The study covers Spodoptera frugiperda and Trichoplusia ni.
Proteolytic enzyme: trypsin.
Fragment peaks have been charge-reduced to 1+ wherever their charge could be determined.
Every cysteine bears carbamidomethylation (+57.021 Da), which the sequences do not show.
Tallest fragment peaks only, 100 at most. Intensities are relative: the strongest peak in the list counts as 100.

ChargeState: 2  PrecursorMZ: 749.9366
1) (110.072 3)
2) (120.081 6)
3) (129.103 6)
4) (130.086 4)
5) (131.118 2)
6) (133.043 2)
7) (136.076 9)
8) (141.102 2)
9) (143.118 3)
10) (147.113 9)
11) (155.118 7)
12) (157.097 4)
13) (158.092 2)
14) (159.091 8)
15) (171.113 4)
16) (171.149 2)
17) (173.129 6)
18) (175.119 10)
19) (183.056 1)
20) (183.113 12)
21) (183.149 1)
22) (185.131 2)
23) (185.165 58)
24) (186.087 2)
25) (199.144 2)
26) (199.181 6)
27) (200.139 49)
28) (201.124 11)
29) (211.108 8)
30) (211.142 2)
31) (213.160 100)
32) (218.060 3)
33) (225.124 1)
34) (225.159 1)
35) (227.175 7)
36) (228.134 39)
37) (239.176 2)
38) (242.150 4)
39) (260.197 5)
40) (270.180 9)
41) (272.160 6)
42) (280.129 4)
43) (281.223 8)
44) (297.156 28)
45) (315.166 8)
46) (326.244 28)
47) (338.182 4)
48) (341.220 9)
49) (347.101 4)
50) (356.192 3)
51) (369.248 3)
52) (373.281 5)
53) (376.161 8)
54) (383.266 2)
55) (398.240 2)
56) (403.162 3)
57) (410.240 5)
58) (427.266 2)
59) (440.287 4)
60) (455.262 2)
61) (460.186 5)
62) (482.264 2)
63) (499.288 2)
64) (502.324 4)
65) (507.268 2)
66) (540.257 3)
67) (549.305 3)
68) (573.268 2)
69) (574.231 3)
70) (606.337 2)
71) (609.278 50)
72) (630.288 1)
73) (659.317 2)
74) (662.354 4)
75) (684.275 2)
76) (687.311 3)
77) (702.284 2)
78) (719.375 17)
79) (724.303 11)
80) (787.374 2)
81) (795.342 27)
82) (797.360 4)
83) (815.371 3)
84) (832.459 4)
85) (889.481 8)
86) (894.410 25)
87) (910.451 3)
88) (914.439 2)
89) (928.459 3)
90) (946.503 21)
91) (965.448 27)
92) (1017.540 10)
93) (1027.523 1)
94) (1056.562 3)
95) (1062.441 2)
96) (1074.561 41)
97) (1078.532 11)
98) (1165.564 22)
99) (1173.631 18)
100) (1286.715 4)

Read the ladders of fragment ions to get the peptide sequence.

The precursor's neutral mass is 1497.859 Da, given m/z 749.9366 and charge 2+.

y series (read from the C-terminus; start 19.018, water plus a proton):
y1 147.113: +128.095 = K
y2 260.197: +113.084 = L/I
y3 373.281: +113.084 = L/I
y4 502.324: +129.043 = E
y5 662.354: +160.030 = C(+57.02)
y6 719.375: +57.021 = G
y7 832.459: +113.084 = L/I
y8 889.481: +57.022 = G
y9 946.503: +57.022 = G
y10 1017.540: +71.037 = A
y11 1074.561: +57.021 = G
y12 1173.631: +99.070 = V
y13 1286.715: +113.084 = L/I
Interval from the last y ion to the full peptide (MH+): 212.15 = a mass that would fit L/I + V

Beginning at a proton (1.007), read the b ions from the N-terminus:
b2 213.160: +212.153 = a mass that would fit L/I + V
b3 326.244: +113.084 = L/I

What the steps support is <gap 212.153>LVGAGGLGCELLK; they leave the rest open. L is written for L/I.

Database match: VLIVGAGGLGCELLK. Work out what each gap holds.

Gap 212.153 -> VL (212.152)
Peptide mass: 1497.859 Da (calculated).

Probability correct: 98%
Assigned peaks:
| m/z | ion |
|---|---|
| 129.103 | y1-H2O |
| 130.086 | y1-NH3 |
| 133.043 | Imm-C(cam) |
| 147.113 | y1 |
| 185.165 | a2 |
| 186.087 | internal GAG |
| 213.160 | b2 |
| 228.134 | internal VGA |
| 260.197 | y2 |
| 270.180 | internal IVG |
| 326.244 | b3 |
| 341.220 | internal IVGA |
| 347.101 | internal GCE |
| 373.281 | y3 |
| 383.266 | internal LIVG |
| 403.162 | internal CEL |
| 460.186 | internal LGCE |
| 502.324 | y4 |
| 662.354 | y5 |
| 719.375 | y6 |
| 832.459 | y7 |
| 889.481 | y8 |
| 946.503 | y9 |
| 1017.540 | y10 |
| 1074.561 | y11 |
| 1173.631 | y12 |
| 1286.715 | y13 |